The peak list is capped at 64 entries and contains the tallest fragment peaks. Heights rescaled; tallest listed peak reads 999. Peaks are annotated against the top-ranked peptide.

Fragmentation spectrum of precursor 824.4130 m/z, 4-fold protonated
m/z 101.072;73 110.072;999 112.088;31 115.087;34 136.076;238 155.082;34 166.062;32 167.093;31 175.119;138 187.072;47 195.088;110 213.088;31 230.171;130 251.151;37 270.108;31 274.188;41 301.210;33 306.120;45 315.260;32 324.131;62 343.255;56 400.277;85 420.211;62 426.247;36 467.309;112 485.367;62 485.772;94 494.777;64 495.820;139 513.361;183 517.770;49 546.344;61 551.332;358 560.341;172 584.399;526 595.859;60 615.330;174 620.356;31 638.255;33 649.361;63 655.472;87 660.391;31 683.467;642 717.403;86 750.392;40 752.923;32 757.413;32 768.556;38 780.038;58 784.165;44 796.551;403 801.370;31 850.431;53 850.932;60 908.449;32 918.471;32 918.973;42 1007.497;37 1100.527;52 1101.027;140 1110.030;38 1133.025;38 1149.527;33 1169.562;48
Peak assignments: 175.119 = y1+; 274.188 = y2+; 615.330 = y5+; 343.255 = b1+; 400.277 = b2+; 513.361 = b3+; 584.399 = b4+; 683.467 = b5+; 796.551 = b6+; 467.309 = b7++; 495.820 = b8++; 560.341 = b9++; 595.859 = b10++; 717.403 = b12++; 752.923 = b13++; 918.471 = b16++; 517.770 = y9-H3PO4++; 551.332 = b9-H2O++; 315.260 = a1+; 485.367 = a3+; 655.472 = a5+; 768.556 = a6+; 167.093 = int HG-CO; 187.072 = int GE; 195.088 = int HG; 251.151 = int IH; 306.120 = int HGE-H2O; 324.131 = int HGE; 101.072 = imm Q; 110.072 = imm H; 112.088 = imm R-NH3; 230.171 = tag ion; 918.973 = b16++ isotope
Possible peptides:
1) (tmt)-LGIAVIHGEAQDAESDLVDGRHS(ph)PPM(ox)VR: 0.98
Modifications: a TMT 6/10/11-plex tag on the N-terminus, phosphorylation on S23 and oxidation on M26 | Theoretical neutral mass: 3293.6067 Da | Precursor error: +4.9 ppm | Explained intensity: 76% | Bonds covered: 16 of 27 | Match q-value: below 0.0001 | Protein match: Phosphoribosyl pyrophosphate synthase-associated protein 2 (Prpsap2, Q8R574) | Protein positions: 205-232 | Species: Mus musculus

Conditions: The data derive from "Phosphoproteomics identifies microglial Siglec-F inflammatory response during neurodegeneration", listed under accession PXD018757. Origin (species): Mus musculus. The sample: method: TMT labelled, phosphopeptide enrichment, LC-MS/MS. Protein cleavage by trypsin. MS/MS fragmentation: HCD.